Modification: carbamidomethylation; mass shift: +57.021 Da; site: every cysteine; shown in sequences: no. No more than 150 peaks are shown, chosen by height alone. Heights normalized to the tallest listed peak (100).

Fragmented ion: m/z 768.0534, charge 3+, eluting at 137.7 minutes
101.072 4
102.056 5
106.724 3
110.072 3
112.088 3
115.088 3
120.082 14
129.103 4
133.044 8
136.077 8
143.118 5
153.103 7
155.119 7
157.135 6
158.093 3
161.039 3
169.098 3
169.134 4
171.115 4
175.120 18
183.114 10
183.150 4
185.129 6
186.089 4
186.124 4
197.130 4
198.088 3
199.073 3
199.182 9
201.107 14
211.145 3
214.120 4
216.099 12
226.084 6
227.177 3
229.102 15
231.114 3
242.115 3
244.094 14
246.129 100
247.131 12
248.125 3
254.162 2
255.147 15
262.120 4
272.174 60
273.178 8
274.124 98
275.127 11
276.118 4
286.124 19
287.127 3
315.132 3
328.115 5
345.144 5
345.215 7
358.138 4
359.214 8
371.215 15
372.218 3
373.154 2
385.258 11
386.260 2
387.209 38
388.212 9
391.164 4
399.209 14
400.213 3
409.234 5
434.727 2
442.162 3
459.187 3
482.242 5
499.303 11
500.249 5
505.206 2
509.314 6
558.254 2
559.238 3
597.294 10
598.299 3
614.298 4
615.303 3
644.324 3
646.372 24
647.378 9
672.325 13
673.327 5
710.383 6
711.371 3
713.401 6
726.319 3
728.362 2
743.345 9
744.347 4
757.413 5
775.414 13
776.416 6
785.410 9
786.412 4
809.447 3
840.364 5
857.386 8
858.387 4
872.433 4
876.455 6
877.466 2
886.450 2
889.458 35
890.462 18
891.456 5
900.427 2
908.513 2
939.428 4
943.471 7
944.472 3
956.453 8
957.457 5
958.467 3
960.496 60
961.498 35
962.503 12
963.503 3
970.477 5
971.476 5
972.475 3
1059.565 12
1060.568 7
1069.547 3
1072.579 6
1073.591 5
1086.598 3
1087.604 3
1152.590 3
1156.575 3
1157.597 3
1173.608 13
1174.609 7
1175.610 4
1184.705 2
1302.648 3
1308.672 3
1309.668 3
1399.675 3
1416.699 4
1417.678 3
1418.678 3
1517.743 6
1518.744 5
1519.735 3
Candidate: CLIPMGITNENVANEFNIPR (very high, 99%)
Calculated monoisotopic mass: 2301.1246 Da
Taxon: Candida albicans
Measured neutral mass: 2301.138 Da
Stretches of unproven order: C1-L2, P4-G6
Peak assignments:
ion	m/z
imm E	102.056
imm R-NH3	112.088
imm F	120.082
a1	133.044
int GI-CO	143.118
y1-NH3	158.093
int GI	171.115
y1	175.120
int IP-CO	183.150
int AN	186.089
int NV-CO	186.124
int TN-H2O	198.088
int LI-CO	199.182
int PM-CO	201.107
int IP	211.145
int NV	214.120
int TN	216.099
int NE-H2O	226.084
int LI	227.177
int PM	229.102
int NE	244.094
a2	246.129
a2 isotope	247.131
y2-H2O	254.162
y2-NH3	255.147
int FN	262.120
y2	272.174
y2 isotope	273.178
b2	274.124
b2 isotope	275.127
int PMG	286.124
int PMG isotope	287.127
int ANE	315.132
int TNE	345.144
int NEN	358.138
a3	359.214
int NEF-H2O	373.154
y3	385.258
y3 isotope	386.260
b3	387.209
b3 isotope	388.212
int NEF	391.164
int IPMG	399.209
int IPMG isotope	400.213
int TNEN	459.187
y4	499.303
int NEFN	505.206
b5-H2O	597.294
b5-H2O isotope	598.299
int PMGITN	614.298
int PMGITN isotope	615.303
y5	646.372
y5 isotope	647.378
b6	672.325
b6 isotope	673.327
a7	757.413
y6	775.414
y6 isotope	776.416
b7	785.410
b7 isotope	786.412
y7-NH3	872.433
b8	886.450
y7	889.458
y7 isotope	890.462
y8-NH3	943.471
y8-NH3 isotope	944.472
y8	960.496
y8 isotope	961.498
y8 2nd isotope	962.503
y8 3rd isotope	963.503
y9	1059.565
y9 isotope	1060.568
y10-NH3	1156.575
y10	1173.608
y10 isotope	1174.609
y10 2nd isotope	1175.610
y11	1302.648
y12-NH3	1399.675
y12	1416.699
y13	1517.743
y13 isotope	1518.744
y13 2nd isotope	1519.735
Likely interfering peptide: ALIDTSVEYGVEDVVIGMPHR, 3+, precursor 767.40. Ions: b2 185.129, y3 409.234, y6 710.383, y7 809.447, y8 908.513, y10 1152.590

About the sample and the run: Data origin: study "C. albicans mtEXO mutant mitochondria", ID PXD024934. Taxonomy: Candida albicans. The proteins underwent trypsin digestion. Mass spectrometer: LTQ Orbitrap Elite. Fragmentation method: HCD.